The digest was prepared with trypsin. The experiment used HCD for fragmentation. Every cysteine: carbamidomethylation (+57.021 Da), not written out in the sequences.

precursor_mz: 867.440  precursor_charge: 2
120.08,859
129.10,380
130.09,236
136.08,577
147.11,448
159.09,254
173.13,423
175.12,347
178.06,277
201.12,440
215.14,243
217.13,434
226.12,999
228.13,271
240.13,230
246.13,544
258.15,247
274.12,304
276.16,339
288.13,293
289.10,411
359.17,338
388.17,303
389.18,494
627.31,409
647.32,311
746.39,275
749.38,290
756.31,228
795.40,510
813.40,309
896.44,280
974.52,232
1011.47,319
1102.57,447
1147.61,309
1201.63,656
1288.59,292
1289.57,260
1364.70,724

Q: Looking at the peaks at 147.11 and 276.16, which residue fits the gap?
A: Subtraction gives 129.05, which matches the residue mass of glutamate (E) (129.04).

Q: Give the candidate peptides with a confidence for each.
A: GSPQYVEQVVEELEK [very high, 99%]

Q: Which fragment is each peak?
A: 1364.70 (y11); 1201.63 (y10); 136.08 (imm. Y); 795.40 (y13^2+); 389.18 (internal-PQY); 147.11 (y1); 1102.57 (y9); 129.10 (y1-H2O); 276.16 (y2); 647.32 (y5); 746.39 (y6); 258.15 (y2-H2O); 130.09 (y1-NH3)

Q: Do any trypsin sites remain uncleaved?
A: None present.

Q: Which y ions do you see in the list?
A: y1, y2, y5, y6, y9, y10, y11 and y13.